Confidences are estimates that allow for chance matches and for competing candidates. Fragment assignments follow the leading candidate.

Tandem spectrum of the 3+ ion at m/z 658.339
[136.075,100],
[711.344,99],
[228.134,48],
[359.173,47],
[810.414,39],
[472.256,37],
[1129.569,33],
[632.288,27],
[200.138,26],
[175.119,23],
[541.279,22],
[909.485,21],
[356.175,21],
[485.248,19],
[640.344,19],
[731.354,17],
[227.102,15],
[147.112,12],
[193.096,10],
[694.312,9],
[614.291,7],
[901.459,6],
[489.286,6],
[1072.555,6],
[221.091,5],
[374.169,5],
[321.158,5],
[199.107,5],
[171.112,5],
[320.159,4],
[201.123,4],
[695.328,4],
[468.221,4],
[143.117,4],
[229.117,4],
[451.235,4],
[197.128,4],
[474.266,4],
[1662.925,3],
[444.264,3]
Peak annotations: [(175.119, "y1+ +R"), (485.248, "y3+ +FY"), (614.291, "y4+ +E"), (711.344, "y5+ +P"), (356.175, "y5++"), (810.414, "y6+ +V"), (909.485, "y7+ +V"), (1072.555, "y8+ +Y"), (1129.569, "y9+ +G"), (228.134, "b2+ +[+57.0215]-VA"), (359.173, "b3+ +M"), (472.256, "b4+ +L"), (632.288, "b5+ +C[+57.0215]"), (731.354, "b6+ +V"), (901.459, "b8+ +IG"), (321.158, "y2-NH3+"), (468.221, "y3-NH3+"), (694.312, "y5-NH3+"), (200.138, "a2+"), (444.264, "a4+"), (143.117, "internal IG-CO"), (171.112, "internal IG"), (193.096, "internal GY-CO"), (197.128, "internal VP"), (199.107, "internal PE-CO"), (221.091, "internal GY"), (227.102, "internal PE"), (320.159, "internal GYV"), (374.169, "internal PEF"), (136.075, "Imm-Y")]
Best match: [+57.0215]-VAMLC[+57.0215]VIGYVVPEFYR
P(correct): 75%

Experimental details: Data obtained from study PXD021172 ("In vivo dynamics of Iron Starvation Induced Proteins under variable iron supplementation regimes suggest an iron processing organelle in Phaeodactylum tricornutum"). Species sampled: Phaeodactylum tricornutum. Experimental condition: material: cells. The peptides result from digestion with trypsin. Instrument | Q Exactive Plus.